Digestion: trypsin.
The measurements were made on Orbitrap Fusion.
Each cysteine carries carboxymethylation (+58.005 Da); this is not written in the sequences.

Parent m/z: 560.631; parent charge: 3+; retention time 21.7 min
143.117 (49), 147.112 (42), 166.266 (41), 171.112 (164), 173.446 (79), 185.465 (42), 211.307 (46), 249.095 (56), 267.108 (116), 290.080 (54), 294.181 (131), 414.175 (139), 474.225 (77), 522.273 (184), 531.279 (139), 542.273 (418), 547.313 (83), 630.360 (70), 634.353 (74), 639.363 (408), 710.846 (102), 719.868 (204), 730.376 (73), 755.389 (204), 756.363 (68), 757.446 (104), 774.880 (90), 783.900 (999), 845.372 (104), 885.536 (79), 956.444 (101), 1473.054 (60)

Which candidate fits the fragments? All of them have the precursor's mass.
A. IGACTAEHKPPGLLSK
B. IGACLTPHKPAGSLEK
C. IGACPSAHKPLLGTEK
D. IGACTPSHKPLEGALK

C, IGACPSAHKPLLGTEK. A count of matched b and y ions gives 6 for A, 6 for B, 9 for C and 7 for D.

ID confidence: 0.99
Identified fragments: 783.900 is y15(2+), 639.363 is y12(2+), 719.868 is y13(2+), 755.389 is y14(2+), 171.112 is b2, 757.446 is y7, 547.313 is y5, 885.536 is y8, 630.360 is y12-H2O(2+), 290.080 is internal-GAC, 143.117 is a2, 147.112 is y1